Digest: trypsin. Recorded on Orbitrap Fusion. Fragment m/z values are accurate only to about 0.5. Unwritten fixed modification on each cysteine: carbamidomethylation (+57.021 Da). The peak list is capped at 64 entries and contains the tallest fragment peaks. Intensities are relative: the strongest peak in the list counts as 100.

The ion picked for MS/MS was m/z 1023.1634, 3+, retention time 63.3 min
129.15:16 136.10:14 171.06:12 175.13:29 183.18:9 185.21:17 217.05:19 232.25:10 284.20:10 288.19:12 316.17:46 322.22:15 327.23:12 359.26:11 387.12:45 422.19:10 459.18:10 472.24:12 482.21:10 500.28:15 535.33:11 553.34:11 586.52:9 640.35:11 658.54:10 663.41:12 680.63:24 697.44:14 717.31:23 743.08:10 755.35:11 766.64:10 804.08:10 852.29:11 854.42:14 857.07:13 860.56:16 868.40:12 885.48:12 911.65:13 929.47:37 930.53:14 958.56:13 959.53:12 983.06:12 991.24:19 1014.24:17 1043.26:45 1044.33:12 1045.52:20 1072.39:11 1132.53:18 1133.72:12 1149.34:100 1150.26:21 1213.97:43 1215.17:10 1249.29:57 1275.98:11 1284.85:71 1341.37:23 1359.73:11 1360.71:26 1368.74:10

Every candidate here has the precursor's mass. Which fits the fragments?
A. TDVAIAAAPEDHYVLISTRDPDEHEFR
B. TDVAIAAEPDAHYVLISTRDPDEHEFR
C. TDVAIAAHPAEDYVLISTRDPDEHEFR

The answer is B, TDVAIAAEPDAHYVLISTRDPDEHEFR. Count the b and y ions that match: 15 for A, 19 for B and 15 for C.

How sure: high, 99%
Labelled peaks:
m/z 136.10: immonium Y
m/z 175.13: y1
m/z 217.05: b2
m/z 288.19: a3
m/z 316.17: b3
m/z 322.22: y2
m/z 359.26: y5++ or a4
m/z 387.12: b4
m/z 472.24: a5
m/z 482.21: b5-H2O
m/z 500.28: b5
m/z 553.34: b6-H2O
m/z 717.31: y5
m/z 766.64: y19+++
m/z 868.40: b9
m/z 929.47: y7
m/z 930.53: y7 isotope
m/z 1043.26: y17++
m/z 1149.34: y19++
m/z 1213.97: y20++
m/z 1249.29: y21++
m/z 1284.85: y22++
m/z 1341.37: y23++